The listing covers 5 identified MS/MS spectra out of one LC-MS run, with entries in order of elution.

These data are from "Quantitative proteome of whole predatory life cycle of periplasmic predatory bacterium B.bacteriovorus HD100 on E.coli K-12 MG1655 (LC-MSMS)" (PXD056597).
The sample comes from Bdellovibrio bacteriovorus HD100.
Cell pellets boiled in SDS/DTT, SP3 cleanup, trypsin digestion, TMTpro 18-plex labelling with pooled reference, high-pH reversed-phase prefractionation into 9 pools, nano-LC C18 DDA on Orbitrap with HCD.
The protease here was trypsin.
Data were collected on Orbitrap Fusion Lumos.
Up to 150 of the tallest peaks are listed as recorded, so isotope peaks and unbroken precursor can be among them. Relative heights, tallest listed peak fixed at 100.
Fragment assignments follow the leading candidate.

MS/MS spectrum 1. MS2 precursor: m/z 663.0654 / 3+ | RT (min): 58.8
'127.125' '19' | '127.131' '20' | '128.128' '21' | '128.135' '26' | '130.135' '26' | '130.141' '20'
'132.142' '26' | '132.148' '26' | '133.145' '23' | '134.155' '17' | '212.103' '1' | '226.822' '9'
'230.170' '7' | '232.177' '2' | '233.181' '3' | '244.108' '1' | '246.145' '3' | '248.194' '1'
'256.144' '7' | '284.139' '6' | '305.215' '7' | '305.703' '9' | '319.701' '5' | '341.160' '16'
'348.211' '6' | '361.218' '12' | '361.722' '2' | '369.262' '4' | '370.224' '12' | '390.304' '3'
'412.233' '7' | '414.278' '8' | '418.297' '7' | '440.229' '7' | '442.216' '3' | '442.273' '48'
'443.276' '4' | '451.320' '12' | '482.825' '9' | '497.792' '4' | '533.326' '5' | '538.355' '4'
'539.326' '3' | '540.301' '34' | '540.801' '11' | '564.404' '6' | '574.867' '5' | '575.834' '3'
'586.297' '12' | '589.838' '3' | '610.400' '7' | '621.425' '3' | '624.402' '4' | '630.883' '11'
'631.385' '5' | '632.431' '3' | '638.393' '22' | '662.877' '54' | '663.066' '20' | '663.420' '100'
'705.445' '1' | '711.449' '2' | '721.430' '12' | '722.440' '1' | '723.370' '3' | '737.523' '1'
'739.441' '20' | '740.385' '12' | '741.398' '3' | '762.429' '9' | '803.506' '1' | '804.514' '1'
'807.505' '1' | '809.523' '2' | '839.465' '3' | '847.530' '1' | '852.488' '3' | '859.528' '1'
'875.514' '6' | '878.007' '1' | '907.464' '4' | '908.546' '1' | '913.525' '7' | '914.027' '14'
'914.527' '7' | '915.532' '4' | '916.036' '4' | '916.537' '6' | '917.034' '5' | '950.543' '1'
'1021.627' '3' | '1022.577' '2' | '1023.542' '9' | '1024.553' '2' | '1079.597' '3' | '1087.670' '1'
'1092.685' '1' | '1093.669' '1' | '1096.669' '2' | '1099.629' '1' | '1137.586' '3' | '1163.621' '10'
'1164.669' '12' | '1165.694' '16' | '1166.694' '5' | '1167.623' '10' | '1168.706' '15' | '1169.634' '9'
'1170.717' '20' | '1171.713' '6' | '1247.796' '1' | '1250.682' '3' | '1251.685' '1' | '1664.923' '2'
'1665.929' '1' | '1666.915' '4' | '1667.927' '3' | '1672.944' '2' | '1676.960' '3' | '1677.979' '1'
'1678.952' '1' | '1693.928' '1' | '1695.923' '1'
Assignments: 740.385 is y6, 839.465 is y7, 1023.542 is y9, 1137.586 is y10, 1250.682 is y11, 737.523 is b1, 369.262 is b1++, 482.825 is b3++, 574.867 is b5++, 1247.796 is b6, 624.402 is b6++, 723.370 is y6-NH3, 663.066 is precursor+++, 305.215 is tag ion, 127.125 is reporter, 127.131 is reporter, 128.128 is reporter, 128.135 is reporter, 130.135 is reporter, 130.141 is reporter, 132.142 is reporter, 132.148 is reporter, 133.145 is reporter, 134.155 is reporter, 1024.553 is y9 iso1, 1251.685 is y11 iso1
Candidate sequences:
1. [TMTpro]-K[TMTpro]INPSVPPELER 0.90
Intensity explained: 29% | Bonds covered: 5 of 11 | Protein match: Pkn protein (pkn, Q6MIK7) | Location: 248-259

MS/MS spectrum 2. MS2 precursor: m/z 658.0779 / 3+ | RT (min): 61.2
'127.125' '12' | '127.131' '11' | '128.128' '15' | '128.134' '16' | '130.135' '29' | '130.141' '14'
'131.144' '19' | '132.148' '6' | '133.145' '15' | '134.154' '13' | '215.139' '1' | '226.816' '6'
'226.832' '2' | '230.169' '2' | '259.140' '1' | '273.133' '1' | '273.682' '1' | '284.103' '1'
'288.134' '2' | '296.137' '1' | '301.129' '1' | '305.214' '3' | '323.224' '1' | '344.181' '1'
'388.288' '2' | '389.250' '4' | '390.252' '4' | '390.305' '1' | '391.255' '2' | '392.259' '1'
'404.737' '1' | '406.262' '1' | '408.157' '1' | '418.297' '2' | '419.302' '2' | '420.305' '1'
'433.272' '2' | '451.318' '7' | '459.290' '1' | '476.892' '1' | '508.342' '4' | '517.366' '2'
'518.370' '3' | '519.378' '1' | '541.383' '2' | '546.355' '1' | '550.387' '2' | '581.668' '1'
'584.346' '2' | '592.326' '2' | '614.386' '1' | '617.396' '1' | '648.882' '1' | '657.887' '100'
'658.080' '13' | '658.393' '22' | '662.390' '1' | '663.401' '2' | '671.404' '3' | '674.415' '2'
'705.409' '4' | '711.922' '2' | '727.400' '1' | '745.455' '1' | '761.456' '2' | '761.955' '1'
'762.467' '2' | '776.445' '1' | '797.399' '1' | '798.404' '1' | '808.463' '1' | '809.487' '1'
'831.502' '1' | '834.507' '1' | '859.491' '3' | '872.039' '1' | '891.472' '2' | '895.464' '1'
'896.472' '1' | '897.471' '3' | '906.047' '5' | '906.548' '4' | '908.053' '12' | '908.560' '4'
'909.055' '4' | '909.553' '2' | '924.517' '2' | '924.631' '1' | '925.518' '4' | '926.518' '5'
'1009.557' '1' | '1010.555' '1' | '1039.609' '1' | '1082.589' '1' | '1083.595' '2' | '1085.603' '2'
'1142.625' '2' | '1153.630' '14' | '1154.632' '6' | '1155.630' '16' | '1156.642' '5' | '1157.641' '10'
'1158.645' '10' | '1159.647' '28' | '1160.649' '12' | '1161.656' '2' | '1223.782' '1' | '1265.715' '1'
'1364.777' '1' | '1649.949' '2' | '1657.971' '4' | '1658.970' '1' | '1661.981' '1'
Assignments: 451.318 is y1, 550.387 is y2, 541.383 is y4++, 406.262 is b1, 592.326 is b3, 705.409 is b4, 776.445 is b5, 891.472 is b6, 662.390 is b7++, 711.922 is b8++, 761.456 is b9++, 459.290 is b2-H2O, 658.080 is precursor+++, 305.214 is tag ion, 127.125 is reporter, 127.131 is reporter, 128.128 is reporter, 128.134 is reporter, 130.135 is reporter, 130.141 is reporter, 131.144 is reporter, 132.148 is reporter, 133.145 is reporter, 134.154 is reporter, 761.955 is b9++ iso1
Candidate sequences:
1. [TMTpro]-TADLADK[TMTpro]VVK[TMTpro] 0.90
Intensity explained: 34% | Bonds covered: 8 of 9 | Protein match: DUF3972 domain-containing protein (Bd3881, Q6MGP3) | Location: 90-99

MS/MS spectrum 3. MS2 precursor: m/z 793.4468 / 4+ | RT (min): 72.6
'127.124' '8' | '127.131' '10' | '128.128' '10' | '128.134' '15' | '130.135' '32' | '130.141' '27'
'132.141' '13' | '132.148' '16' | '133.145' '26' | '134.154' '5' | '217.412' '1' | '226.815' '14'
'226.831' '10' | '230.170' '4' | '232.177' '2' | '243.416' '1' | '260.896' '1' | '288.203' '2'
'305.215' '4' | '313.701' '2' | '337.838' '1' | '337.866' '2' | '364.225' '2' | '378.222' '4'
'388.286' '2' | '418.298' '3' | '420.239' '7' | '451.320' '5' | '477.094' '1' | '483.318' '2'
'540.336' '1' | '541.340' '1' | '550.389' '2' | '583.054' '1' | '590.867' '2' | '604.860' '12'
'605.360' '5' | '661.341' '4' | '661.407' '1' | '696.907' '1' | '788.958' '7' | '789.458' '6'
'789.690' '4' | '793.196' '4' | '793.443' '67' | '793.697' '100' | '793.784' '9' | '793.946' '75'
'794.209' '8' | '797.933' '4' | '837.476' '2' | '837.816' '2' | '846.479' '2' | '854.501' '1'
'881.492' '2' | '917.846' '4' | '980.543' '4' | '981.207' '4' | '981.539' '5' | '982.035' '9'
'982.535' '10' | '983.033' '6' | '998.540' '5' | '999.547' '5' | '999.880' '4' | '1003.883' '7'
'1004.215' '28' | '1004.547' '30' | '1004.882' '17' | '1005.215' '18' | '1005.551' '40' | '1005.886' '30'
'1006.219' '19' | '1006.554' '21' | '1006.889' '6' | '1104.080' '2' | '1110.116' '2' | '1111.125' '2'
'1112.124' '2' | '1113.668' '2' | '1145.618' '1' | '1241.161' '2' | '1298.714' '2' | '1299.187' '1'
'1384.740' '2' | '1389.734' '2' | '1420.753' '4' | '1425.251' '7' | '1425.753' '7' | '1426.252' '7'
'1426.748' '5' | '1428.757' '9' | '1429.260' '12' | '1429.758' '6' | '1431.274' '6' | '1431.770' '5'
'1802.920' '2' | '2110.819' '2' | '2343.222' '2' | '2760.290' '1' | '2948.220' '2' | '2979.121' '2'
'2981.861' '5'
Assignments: 661.341 is y5, 788.958 is y10++, 846.479 is y11++, 982.035 is y14++, 917.846 is y18+++, 420.239 is b1, 483.318 is b3++, 540.336 is b4++, 604.860 is b5++, 696.907 is b7++, 797.933 is b9++, 837.476 is b14+++, 881.492 is y12-NH3++, 1005.551 is b10-NH3++, 793.443 is precursor++++, 305.215 is tag ion, 127.124 is reporter, 127.131 is reporter, 128.128 is reporter, 128.134 is reporter, 130.135 is reporter, 130.141 is reporter, 132.141 is reporter, 132.148 is reporter, 133.145 is reporter, 134.154 is reporter, 605.360 is b5++ iso1, 789.458 is y10++ iso1, 793.697 is precursor++++ iso1, 793.946 is precursor++++ iso2, 837.816 is b14+++ iso1, 982.535 is y14++ iso1, 983.033 is y14++ iso2
Candidate sequences:
1. [TMTpro]-DLK[TMTpro]NEPSSDK[TMTpro]LEQIMNIQR 0.90
Intensity explained: 58% | Bonds covered: 8 of 18 | Protein match: DNA primase (dnaG, Q6MR58) | Location: 596-614

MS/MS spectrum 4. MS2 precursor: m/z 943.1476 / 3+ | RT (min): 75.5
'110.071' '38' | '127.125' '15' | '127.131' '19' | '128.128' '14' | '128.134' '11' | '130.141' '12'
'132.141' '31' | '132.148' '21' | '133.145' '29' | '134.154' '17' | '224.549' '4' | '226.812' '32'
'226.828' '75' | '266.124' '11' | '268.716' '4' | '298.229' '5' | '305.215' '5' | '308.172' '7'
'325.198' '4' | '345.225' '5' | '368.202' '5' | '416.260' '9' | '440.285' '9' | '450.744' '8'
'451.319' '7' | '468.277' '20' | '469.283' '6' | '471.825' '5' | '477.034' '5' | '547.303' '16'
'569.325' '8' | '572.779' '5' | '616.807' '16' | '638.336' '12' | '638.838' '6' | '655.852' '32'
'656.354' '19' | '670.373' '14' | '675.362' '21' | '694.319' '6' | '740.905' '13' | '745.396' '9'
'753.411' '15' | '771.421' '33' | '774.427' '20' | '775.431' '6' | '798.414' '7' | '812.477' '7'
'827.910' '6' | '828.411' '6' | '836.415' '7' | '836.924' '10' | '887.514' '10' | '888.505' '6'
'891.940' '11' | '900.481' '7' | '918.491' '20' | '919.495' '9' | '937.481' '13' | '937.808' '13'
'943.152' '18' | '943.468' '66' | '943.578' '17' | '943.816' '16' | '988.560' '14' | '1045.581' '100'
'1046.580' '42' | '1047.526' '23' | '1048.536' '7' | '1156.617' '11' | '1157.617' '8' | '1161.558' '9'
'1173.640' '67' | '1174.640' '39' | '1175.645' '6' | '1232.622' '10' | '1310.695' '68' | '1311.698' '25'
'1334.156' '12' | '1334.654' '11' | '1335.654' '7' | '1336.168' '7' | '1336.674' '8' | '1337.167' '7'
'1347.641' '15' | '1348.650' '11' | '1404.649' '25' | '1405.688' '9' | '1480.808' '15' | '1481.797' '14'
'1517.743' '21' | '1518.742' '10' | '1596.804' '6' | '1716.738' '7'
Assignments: 345.225 is y3, 416.260 is y4, 547.303 is y5, 675.362 is y6, 774.427 is y7, 887.514 is y8, 988.560 is y9, 1045.581 is y10, 1173.640 is y11, 1310.695 is y12, 655.852 is y12++, 1480.808 is y14, 740.905 is y14++, 798.414 is y15++, 468.277 is b1, 569.325 is b2, 670.373 is b3, 771.421 is b4, 918.491 is b5, 1047.526 is b6, 1161.558 is b7, 1232.622 is b8, 1347.641 is b9, 1404.649 is b10, 1517.743 is b11, 827.910 is b12++, 891.940 is b13++, 1156.617 is y11-NH3, 753.411 is b4-H2O, 900.481 is b5-H2O, 440.285 is a1, 937.481 is precursor-NH3+++, 943.152 is precursor+++, 266.124 is int. HQ, 308.172 is int. GIH, 110.071 is imm(H), 305.215 is tag ion, 127.125 is reporter, 127.131 is reporter, 128.128 is reporter, 128.134 is reporter, 130.141 is reporter, 132.141 is reporter, 132.148 is reporter, 133.145 is reporter, 134.154 is reporter, 469.283 is b1 iso1, 656.354 is y12++ iso1, 775.431 is y7 iso1, 828.411 is b12++ iso1, 919.495 is b5 iso1, 937.808 is precursor-NH3+++ iso1, 1046.580 is y10 iso1, 1048.536 is b6 iso1, 1157.617 is y11-NH3 iso1, 1174.640 is y11 iso1, 1175.645 is y11 iso2, 1311.698 is y12 iso1, 1348.650 is b9 iso1, 1518.742 is b11 iso1
Candidate sequences:
1. [TMTpro]-YTTTFENADGIHQGTLVQMAGLR 0.99
Intensity explained: 72% | Bonds covered: 20 of 22 | Protein match: ABC-type multidrug transport system substrate-binding protein (Bd1770, Q6MM72) | Location: 44-66

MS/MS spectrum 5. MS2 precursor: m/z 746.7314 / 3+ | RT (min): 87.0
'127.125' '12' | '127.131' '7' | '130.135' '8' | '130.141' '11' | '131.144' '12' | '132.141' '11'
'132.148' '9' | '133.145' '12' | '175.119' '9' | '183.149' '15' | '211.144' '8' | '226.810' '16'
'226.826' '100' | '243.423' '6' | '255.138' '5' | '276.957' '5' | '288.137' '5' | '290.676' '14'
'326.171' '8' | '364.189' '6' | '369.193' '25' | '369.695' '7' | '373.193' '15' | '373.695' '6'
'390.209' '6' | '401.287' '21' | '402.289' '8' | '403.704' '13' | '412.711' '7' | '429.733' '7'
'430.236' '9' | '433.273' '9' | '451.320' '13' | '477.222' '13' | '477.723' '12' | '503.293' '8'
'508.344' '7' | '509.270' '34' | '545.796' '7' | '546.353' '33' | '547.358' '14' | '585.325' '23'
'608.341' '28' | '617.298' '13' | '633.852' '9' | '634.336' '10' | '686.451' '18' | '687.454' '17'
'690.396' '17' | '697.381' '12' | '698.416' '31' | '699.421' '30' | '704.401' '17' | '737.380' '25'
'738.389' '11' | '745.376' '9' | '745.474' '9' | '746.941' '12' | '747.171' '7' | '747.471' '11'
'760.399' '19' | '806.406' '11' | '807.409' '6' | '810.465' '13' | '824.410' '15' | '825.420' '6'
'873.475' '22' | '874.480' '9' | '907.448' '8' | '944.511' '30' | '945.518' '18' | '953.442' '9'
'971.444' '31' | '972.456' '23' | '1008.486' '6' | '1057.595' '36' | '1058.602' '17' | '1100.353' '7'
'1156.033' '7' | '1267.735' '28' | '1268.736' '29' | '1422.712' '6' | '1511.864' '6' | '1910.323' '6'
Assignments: 175.119 is y1, 390.209 is y4, 503.293 is y5, 760.399 is y7, 873.475 is y8, 944.511 is y9, 1057.595 is y10, 1267.735 is y12, 509.270 is b2, 608.341 is b3, 737.380 is b4, 824.410 is b5, 971.444 is b6, 806.406 is b5-H2O, 907.448 is b6-CH4SO, 953.442 is b6-H2O, 127.125 is reporter, 127.131 is reporter, 130.135 is reporter, 130.141 is reporter, 131.144 is reporter, 132.141 is reporter, 132.148 is reporter, 133.145 is reporter, 738.389 is b4 iso1, 807.409 is b5-H2O iso1, 825.420 is b5 iso1, 874.480 is y8 iso1, 945.518 is y9 iso1, 972.456 is b6 iso1, 1058.602 is y10 iso1, 1268.736 is y12 iso1
Candidate sequences:
1. [TMTpro]-GM[Oxidation]VESM[Oxidation]PLLALQELTGGR 0.99
Intensity explained: 42% | Bonds covered: 12 of 17 | Protein match: Electron transfer flavoprotein-ubiquinone oxidoreductase (etf-QO, Q6MPB3) | Location: 415-432